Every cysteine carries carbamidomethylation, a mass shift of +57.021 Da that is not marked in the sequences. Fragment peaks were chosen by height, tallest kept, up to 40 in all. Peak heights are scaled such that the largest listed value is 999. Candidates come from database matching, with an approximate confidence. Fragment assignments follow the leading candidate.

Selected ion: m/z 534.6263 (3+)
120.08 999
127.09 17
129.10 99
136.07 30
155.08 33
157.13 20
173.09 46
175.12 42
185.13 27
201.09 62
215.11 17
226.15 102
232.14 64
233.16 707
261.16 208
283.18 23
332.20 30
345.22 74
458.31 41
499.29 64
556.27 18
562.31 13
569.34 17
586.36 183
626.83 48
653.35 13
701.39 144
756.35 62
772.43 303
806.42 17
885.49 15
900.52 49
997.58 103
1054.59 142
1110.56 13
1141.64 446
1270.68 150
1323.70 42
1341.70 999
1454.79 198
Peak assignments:
y13 1341.70
imm F 120.08
a2 233.16
y11 1141.64
y7 772.43
b2 261.16
y14 1454.79
y5 586.36
y12 1270.68
y6 701.39
y10 1054.59
y9 997.58
internal-PK 226.15
y3 345.22
y2 232.14
y9++ 499.29
internal-AE 201.09
y8 900.52
y12-H2O++ 626.83
internal-AE-CO 173.09
y1 175.12
y13-H2O 1323.70
y4 458.31
internal-GP 155.08
b3 332.20
internal-LA 185.13
internal-GPK 283.18
internal-LA-CO 157.13
internal-GP-CO 127.09
y5-NH3 569.34
y2-NH3 215.11
y11-H2O++ 562.31
Possible peptides: {"FLAESGPKADQLLGR": 0.99}
Formula: C71H116N20O22
Calculated mass: 1600.8573 Da
Error: -0.1 ppm
Matched intensity: 95%
Backbone bonds with an ion: 14 of 14
Protein: Glutathione S-transferase (SMACR_07466, A0A8S8ZD03)
Protein's organism: Sordaria macrospora
Observed mass: 1600.857 Da
Order taken from the database: none

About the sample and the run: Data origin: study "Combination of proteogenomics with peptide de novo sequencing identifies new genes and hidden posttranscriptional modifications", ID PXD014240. Organism: Sordaria macrospora. Sample details: strain: R19027 (wild type); genotype: wild type; genome: PRJNA391581; material: mycelium; time: 7 days; medium: BMM liquid medium; method: trypsin digestion, pH 8. The enzyme used for digestion was trypsin.